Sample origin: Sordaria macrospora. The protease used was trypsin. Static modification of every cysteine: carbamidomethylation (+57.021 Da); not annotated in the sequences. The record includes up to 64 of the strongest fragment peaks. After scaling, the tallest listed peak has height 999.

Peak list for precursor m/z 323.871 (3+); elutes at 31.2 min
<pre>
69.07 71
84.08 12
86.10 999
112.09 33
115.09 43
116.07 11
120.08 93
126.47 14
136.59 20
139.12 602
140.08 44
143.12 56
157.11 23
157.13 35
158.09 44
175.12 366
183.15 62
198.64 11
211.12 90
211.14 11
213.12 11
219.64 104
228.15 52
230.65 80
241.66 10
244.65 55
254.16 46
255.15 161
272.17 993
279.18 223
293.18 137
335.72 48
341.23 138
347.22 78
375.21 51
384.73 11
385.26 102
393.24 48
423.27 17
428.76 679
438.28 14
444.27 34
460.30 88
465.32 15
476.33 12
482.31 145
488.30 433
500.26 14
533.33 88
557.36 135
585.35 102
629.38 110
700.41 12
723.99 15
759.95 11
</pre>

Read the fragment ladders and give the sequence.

The precursor is at m/z 323.871, its charge is 3+, and its neutral mass is 968.591 Da.

y series, read from the C-terminus, beginning at water plus a proton (19.018):
y1 175.12: +156.10 = R
y2 272.17: +97.05 = P
y3 385.26: +113.09 = L/I
y4 482.31: +97.05 = P
y5 629.38: +147.07 = F
Final y -> MH+: 340.22 = a gap (residues unknown)

With a proton (1.007) as the starting point, the b ladder from the N-terminus reads:
b ion 341.23: +340.22 = a gap (residues unknown)
b ion 488.30: +147.07 = F
b ion 585.35: +97.05 = P
Final b -> MH+ less water: 366.24 = a gap (residues unknown)

These singly charged ions give only part of the sequence: [340.22]FPLPR. Leu and Ile weigh the same, so both are written L.

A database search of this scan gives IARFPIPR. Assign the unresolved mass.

IAR accounts for the 340.22 gap (calc. 340.222).
The peptide's calculated mass is 968.592 Da.

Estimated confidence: 99%
Assigned peaks: {"86.10": "immonium L/I", "272.17": "y2", "428.76": "y7++", "488.30": "b4", "175.12": "y1", "255.15": "y2-NH3", "482.31": "y4", "341.23": "b3", "293.18": "b5++", "557.36": "a5", "629.38": "y5", "585.35": "b5", "385.26": "y3", "120.08": "immonium F", "460.30": "a4", "183.15": "PI-CO internal", "244.65": "b4++", "228.15": "AR internal", "375.21": "ARF internal", "393.24": "y6++", "254.16": "y2-H2O", "158.09": "y1-NH3", "157.13": "a2", "112.09": "immonium R-NH3", "157.11": "y1-H2O", "136.59": "y2++", "384.73": "y6-NH3++", "211.14": "PI internal", "241.66": "y4++"}